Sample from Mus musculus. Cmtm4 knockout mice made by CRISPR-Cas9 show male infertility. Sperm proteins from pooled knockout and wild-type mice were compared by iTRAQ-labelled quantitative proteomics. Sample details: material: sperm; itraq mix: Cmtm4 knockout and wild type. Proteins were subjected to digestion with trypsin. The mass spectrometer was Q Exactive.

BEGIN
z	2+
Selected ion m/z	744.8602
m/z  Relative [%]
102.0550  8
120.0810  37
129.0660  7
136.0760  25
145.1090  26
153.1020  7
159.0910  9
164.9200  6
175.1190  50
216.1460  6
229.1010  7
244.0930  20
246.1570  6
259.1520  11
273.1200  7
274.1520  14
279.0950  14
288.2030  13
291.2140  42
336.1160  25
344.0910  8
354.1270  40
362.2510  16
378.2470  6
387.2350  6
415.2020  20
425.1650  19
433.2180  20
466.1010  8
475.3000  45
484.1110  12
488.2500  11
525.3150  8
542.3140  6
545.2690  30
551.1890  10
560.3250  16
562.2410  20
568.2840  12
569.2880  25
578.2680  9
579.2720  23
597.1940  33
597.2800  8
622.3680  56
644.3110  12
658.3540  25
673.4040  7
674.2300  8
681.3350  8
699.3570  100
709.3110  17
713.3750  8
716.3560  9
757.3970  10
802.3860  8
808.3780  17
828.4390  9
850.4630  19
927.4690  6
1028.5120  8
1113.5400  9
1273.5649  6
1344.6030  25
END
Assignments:
| m/z | ion |
|---|---|
| 175.12 | y1 |
| 681.34 | y5 |
| 927.47 | y7 |
| 1113.54 | y9 |
| 1273.56 | y10 |
| 216.15 | b1 |
| 562.24 | b4 |
| 709.31 | b5 |
| 808.38 | b6 |
| 273.12 | y2-NH3 |
| 102.06 | E immonium |
| 120.08 | F immonium |
| 145.11 | cleaved tag |
Ranked matches: {"[iTRAQ4plex]-AC[Carbamidomethyl]GEFVFLMDR": "99%"}
PTMs: an iTRAQ 4-plex tag on the N-terminus and carbamidomethylation on C2
Intensity explained: 19%
Cleavages seen: 6 of 10
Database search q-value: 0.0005
Protein match: von Willebrand factor A domain-containing protein 5A (Vwa5a, Q99KC8)
Precursor neutral mass: 1487.706 Da
Order not fixed by the main ion series: G3-E4, F7-D10